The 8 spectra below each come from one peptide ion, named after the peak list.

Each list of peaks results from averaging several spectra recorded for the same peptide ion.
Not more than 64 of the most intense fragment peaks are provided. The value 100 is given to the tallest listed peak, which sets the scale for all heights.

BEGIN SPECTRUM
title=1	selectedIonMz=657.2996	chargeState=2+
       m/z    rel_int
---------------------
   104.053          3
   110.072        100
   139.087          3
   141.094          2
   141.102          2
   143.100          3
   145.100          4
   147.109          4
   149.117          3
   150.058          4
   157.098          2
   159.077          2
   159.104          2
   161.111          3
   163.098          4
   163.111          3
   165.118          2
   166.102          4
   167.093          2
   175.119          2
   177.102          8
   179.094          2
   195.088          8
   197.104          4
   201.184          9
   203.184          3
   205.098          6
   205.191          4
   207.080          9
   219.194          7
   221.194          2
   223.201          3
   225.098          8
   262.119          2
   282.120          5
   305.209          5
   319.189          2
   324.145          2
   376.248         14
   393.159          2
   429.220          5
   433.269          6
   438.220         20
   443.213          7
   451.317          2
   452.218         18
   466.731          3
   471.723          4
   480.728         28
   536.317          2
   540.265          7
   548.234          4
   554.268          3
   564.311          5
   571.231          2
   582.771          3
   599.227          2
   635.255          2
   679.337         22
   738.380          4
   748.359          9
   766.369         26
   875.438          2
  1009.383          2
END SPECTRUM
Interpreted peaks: 110.072: Imm-H | 480.728: b7²⁺ | 766.369: b5 | 679.337: b4 | 452.218: b6²⁺ | 376.248: b1 | 748.359: b5-H2O | 207.080: y2 | 177.102: GF-CO internal | 225.098: SH internal | 195.088: HG internal | 443.213: b6-H2O²⁺ | 205.098: GF internal | 433.269: b2 | 282.120: SHG internal | 564.311: b3 | 305.209: whole tag | 738.380: a5 | 197.104: SH-CO internal | 150.058: y1 | 471.723: b7-H2O²⁺ | 554.268: b8²⁺ | 104.053: Imm-M | 582.771: b9²⁺ | 262.119: GFG internal | 393.159: y4-H2O | 167.093: HG-CO internal | 536.317: a3 | 635.255: y6
Suggested sequence: [iTRAQ8plex]-AGMDSHGFGM (very strong)
Explained intensity: 71%
Cleavages seen: 9 of 9
Taxon: Escherichia coli
Stretches of unproven order: none

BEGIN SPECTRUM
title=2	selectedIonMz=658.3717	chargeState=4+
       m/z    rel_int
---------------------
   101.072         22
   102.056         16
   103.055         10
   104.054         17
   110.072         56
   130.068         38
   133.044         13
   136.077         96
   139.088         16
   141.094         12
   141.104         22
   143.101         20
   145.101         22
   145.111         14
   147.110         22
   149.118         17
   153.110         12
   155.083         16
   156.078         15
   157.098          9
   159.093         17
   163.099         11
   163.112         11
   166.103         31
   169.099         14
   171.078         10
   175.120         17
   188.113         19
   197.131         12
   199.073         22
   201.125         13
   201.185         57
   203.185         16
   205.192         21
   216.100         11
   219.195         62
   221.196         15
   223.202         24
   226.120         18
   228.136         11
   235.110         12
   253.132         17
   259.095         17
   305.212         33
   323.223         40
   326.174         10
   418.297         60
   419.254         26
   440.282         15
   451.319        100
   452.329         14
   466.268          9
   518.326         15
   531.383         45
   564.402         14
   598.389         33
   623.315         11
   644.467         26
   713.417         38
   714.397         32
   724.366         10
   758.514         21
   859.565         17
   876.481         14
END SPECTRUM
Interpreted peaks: 451.319: y1 | 136.077: Imm-Y | 418.297: b1 | 531.383: b2 | 713.417: y3 | 598.389: y2 | 305.212: whole tag | 644.467: b3 | 101.072: Imm-Q | 758.514: b4 | 859.565: b5 | 452.329: y1 13C | 876.481: y4 | 228.136: GGI internal
Suggested sequence: [iTRAQ8plex]-ILINTPASQGGIGDLYN[Deamidated]FK[iTRAQ8plex] (very strong)
Explained intensity: 35%
Cleavages seen: 9 of 18
Taxon: Escherichia coli
Stretches of unproven order: P6-L15

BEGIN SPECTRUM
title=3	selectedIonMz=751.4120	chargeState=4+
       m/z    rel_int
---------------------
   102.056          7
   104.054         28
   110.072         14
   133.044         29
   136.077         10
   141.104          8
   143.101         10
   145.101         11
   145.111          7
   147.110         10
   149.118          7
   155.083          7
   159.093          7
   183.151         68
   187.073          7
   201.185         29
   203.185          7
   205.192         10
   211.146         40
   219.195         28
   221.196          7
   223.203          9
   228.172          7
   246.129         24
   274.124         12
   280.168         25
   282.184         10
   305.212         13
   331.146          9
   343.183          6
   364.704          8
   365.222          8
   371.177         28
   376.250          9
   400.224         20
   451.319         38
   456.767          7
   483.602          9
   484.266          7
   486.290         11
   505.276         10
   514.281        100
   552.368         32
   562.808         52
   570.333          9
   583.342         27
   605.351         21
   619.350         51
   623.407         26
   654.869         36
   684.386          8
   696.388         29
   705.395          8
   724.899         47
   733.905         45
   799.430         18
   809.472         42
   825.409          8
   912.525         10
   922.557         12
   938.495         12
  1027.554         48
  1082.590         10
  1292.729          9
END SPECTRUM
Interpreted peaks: 514.281: b8²⁺ | 183.151: PL-CO internal | 562.808: b9²⁺ | 619.350: b10²⁺ | 1027.554: b8 | 724.899: b13-H2O²⁺ | 733.905: b13²⁺ | 809.472: y5 | 211.146: PL internal | 451.319: y1 | 654.869: b11²⁺ | 552.368: y2 | 696.388: b12-H2O²⁺ | 133.044: Imm-C(cam) | 104.054: Imm-M | 371.177: PIC[Carbamidomethyl] internal | 623.407: y3 | 246.129: IC[Carbamidomethyl]-CO internal | 400.224: b6²⁺ | 110.072: Imm-H | 305.212: whole tag | 922.557: y6 | 274.124: IC[Carbamidomethyl] internal | 282.184: PLA internal | 1082.590: y7 | 505.276: b8-H2O²⁺ | 912.525: b7 | 1292.729: y9 | 331.146: C[Carbamidomethyl]LG internal | 376.250: b1 | 570.333: b3 | 705.395: b12²⁺ | 364.704: b5²⁺ | 187.073: GE internal | 456.767: b7²⁺ | 102.056: Imm-E | 484.266: LPIC[Carbamidomethyl] internal
Suggested sequence: [iTRAQ8plex]-AGHTGALDPLATGMLPIC[Carbamidomethyl]LGEATK[iTRAQ8plex] (very strong)
Explained intensity: 75%
Cleavages seen: 18 of 23
Taxon: Escherichia coli
Stretches of unproven order: G2-H3, T4-G5, M14-L15, P16-I17, G20-E21

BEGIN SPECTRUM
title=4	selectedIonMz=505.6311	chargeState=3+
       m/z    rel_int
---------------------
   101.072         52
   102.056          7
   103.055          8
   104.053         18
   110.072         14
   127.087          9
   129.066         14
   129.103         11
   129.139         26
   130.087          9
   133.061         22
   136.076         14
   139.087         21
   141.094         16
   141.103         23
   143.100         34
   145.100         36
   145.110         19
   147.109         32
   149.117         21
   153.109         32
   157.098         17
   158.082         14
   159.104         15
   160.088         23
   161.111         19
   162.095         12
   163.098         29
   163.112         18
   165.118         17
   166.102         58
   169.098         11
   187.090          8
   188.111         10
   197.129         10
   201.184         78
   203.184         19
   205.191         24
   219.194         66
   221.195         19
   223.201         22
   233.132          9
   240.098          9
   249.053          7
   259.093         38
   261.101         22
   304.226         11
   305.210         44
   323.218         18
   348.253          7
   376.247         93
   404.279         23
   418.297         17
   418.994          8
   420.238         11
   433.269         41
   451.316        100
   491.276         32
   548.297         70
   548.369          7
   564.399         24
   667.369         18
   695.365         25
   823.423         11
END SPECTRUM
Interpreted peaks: 451.316: y1 | 376.247: b1 | 548.297: b3 | 101.072: Imm-Q | 305.210: whole tag | 491.276: b2 | 695.365: b4 | 564.399: y2 | 667.369: a4 | 823.423: b5 | 348.253: a1
Suggested sequence: [iTRAQ8plex]-ADGFQQLK[iTRAQ8plex] (very strong)
Explained intensity: 30%
Cleavages seen: 7 of 7
Taxon: Escherichia coli
Stretches of unproven order: none

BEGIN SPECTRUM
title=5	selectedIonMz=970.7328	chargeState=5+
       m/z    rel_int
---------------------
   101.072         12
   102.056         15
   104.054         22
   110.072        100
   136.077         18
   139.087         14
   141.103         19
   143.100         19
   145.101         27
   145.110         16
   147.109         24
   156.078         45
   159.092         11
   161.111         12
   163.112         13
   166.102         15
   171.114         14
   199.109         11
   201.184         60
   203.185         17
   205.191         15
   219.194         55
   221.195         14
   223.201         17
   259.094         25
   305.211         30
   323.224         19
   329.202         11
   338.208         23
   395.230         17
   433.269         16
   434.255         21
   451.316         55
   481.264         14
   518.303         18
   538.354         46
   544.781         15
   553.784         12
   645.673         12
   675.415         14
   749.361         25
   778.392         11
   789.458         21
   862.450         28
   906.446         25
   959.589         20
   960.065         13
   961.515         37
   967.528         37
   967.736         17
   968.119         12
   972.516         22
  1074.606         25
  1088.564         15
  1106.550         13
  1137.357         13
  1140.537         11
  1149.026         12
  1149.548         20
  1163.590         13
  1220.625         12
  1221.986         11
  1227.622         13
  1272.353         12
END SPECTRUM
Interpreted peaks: 110.072: Imm-H | 451.316: y1 | 538.354: y2 | 967.528: y14²⁺ | 961.515: b6 | 305.211: whole tag | 862.450: b5 | 749.361: b4 | 1074.606: b7 | 338.208: y3²⁺ | 434.255: b1 | 789.458: y4 | 959.589: b12²⁺ | 518.303: y6²⁺ | 395.230: y4²⁺ | 102.056: Imm-E | 675.415: y3 | 1272.353: b30³⁺ | 329.202: y3-H2O²⁺
Suggested sequence: [iTRAQ8plex]-EAEDLVLIALNK[iTRAQ8plex]PVGIVSTTEDGERDNIVDFVNHSK[iTRAQ8plex] (strong)
Explained intensity: 40%
Cleavages seen: 12 of 35
Taxon: Escherichia coli
Stretches of unproven order: A2-D4, I8-K12, P13-D22, G23-D30, F31-V32

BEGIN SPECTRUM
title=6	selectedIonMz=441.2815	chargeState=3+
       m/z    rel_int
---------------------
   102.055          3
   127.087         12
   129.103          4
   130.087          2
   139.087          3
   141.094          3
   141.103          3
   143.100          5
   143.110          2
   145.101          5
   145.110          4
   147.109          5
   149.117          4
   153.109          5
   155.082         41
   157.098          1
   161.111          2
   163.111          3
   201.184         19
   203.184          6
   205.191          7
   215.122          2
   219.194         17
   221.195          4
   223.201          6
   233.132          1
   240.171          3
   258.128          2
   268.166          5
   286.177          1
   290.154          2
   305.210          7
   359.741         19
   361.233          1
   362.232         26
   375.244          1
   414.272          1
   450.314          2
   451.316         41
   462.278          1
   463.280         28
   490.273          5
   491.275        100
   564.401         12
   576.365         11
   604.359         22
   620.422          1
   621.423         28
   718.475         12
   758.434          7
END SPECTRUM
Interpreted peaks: 491.275: b2 | 451.316: y1 | 155.082: PG internal | 463.280: a2 | 621.423: y3 | 362.232: b1 | 604.359: b3 | 359.741: y4²⁺ | 127.087: PG-CO internal | 718.475: y4 | 564.401: y2 | 576.365: a3 | 758.434: b5 | 305.210: whole tag | 268.166: IPG internal | 102.055: Imm-E
Suggested sequence: [iTRAQ8plex]-GEIPGLK[iTRAQ8plex] (very strong)
Explained intensity: 74%
Cleavages seen: 6 of 6
Taxon: Escherichia coli
Stretches of unproven order: none

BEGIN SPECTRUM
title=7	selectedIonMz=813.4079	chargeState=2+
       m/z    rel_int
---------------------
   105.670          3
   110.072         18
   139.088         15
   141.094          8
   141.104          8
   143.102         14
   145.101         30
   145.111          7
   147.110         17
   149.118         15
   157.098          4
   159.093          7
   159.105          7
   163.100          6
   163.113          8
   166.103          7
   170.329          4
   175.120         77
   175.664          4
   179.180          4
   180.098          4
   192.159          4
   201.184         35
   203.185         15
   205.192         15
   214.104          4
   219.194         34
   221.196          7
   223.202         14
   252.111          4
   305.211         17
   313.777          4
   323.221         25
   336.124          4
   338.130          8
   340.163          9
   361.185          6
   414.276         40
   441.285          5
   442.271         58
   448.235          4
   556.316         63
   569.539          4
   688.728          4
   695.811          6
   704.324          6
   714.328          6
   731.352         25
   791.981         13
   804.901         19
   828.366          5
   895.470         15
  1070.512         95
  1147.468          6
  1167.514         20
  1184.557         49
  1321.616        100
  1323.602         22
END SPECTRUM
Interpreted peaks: 1070.512: y9 | 175.120: y1 | 556.316: b2 | 442.271: b1 | 1184.557: y10 | 414.276: a1 | 731.352: y6 | 1167.514: y10-NH3 | 804.901: precursor-NH3²⁺ | 110.072: Imm-H | 305.211: whole tag | 895.470: b5 | 340.163: NPQ internal | 159.093: Imm-W | 714.328: y6-NH3 | 361.185: y3 | 828.366: y7-NH3 | 448.235: b5²⁺
Suggested sequence: [iTRAQ8plex]-HNPQNPSWADR (very strong)
Explained intensity: 51%
Cleavages seen: 5 of 10
Taxon: Escherichia coli
Stretches of unproven order: P3-N5, P6-W8, A9-D10

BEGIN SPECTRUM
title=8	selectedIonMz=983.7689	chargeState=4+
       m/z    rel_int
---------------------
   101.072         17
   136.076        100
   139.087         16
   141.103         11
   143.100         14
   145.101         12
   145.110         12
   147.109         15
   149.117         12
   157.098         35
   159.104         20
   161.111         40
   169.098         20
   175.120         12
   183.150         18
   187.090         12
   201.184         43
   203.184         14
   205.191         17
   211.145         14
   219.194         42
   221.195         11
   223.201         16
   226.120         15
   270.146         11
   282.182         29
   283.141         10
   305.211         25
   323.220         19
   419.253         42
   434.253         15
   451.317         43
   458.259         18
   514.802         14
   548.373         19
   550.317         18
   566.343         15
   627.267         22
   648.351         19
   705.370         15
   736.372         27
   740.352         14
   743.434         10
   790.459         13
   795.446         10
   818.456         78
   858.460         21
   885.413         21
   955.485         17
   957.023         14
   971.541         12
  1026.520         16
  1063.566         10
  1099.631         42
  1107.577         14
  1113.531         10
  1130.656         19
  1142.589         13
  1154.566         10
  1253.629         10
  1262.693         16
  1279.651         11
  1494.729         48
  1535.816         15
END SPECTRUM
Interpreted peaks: 136.076: Imm-Y | 818.456: b5 | 1494.729: y13 | 1099.631: b8 | 282.182: PLA internal | 305.211: whole tag | 885.413: y7 | 648.351: b3 | 955.485: y14-NH3²⁺ | 101.072: Imm-Q | 1262.693: b9 | 434.253: b1 | 705.370: b4 | 790.459: a5 | 1142.589: y18²⁺ | 175.120: y1 | 1113.531: y9 | 1063.566: y16²⁺ | 283.141: PGQ internal
Suggested sequence: [iTRAQ8plex]-EVN[Deamidated]GLPLAYLDSAASAQK[iTRAQ8plex]PGQVIDAEAEFYR (strong)
Explained intensity: 38%
Cleavages seen: 12 of 30
Stretches of unproven order: V2-N3, P6-A8, L10-A13, A14-S15, A16-K18, P19-V22, I23-D24, A25-Y30

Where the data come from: The sample under study is from Escherichia coli. Tandem mass spectra were obtained by HCD.